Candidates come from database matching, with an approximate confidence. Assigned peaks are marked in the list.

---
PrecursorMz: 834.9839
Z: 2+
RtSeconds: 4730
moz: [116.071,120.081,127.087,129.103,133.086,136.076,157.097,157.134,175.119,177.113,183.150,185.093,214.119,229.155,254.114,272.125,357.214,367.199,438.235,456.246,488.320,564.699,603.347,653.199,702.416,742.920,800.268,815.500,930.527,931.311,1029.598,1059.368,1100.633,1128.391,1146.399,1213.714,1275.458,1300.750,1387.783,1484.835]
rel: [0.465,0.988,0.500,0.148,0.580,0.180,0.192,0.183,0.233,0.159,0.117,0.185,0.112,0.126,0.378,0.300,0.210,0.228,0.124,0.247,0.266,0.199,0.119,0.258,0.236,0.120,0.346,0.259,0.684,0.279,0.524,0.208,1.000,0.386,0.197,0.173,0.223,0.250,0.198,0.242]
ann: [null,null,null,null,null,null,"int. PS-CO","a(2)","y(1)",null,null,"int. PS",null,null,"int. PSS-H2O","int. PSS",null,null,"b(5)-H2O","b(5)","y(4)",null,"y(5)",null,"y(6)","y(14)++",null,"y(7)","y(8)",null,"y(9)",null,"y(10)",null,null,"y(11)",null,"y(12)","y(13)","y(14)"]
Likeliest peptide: AIPSSIAVDIVDSLLR (99%)
PTMs: none
Monoisotopic mass: 1667.9458 Da
Share of listed intensity explained: 50%
From protein: Protease Do (degP, A0A0S4KWP4)
Taxon: Candidatus Nitrospira
Neutral mass: 1667.953 Da
Specificity: one end was not made by the enzyme

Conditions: Organism(s): Candidatus Nitrospira inopinata. Digestion enzyme: trypsin. Fragmentation by HCD; spectra measured on Q Exactive HF.